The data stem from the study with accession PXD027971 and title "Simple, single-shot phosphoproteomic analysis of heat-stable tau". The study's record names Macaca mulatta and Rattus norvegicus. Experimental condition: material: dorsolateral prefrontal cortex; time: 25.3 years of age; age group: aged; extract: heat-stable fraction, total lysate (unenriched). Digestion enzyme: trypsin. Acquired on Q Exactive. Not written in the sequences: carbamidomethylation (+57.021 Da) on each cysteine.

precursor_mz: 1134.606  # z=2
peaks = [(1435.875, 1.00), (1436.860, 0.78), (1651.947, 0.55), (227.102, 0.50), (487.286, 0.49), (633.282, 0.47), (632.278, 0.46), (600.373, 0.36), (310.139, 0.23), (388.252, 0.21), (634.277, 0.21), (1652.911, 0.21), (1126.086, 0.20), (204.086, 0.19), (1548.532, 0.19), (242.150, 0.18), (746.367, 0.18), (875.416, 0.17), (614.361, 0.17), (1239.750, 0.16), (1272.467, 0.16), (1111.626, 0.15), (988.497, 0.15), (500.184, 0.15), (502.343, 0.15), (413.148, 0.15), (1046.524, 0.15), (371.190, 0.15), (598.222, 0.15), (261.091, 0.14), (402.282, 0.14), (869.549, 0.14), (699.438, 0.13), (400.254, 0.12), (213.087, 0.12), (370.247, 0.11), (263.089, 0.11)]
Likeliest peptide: NQGSMVSEPVKNQGLVISGPVK (90%)
Mods: none
Formula: C97H166N28O32S
Backbone bonds with an ion: 9 of 21
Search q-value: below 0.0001
Observed mass: 2267.197 Da
Assignments: 400.254 y4, 487.286 y5, 600.373 y6, 699.438 y7, 869.549 y9, 1111.626 y11, 1239.750 y12, 1435.875 y14, 1651.947 y16, 500.184 b5-H2O, 1126.086 precursor-NH3(2+)